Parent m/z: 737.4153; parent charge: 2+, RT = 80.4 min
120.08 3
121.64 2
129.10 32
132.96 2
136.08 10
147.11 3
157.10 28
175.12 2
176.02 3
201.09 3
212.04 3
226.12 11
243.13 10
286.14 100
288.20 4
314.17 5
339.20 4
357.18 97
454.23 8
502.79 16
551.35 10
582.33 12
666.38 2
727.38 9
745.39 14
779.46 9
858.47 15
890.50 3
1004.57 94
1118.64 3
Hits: {"(+43.01)-IEAIPQIDKYLK": 0.90}
Modifications: carbamylation on the N-terminus
Monoisotopic mass: 1472.8239 Da
Share of listed intensity explained: 89%
Cleavages seen: 8 of 11
Organism: Schistosoma japonicum
Peak annotations: a1 129.10, imm Y 136.08, y1 147.11, b1 157.10, internal EA 201.09, internal PQ 226.12, b2 286.14, internal EAI 314.17, internal IPQ 339.20, b3 357.18, internal PQID 454.23, y8^2+ 502.79, y4 551.35, internal PQIDK 582.33, y5 666.38, internal PQIDKY 745.39, y6 779.46, y7-NH3 890.50, y8 1004.57

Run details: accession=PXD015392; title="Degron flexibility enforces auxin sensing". Sample source (organism): Arabidopsis thaliana. Protease for the digest: trypsin. Run on Q Exactive Plus.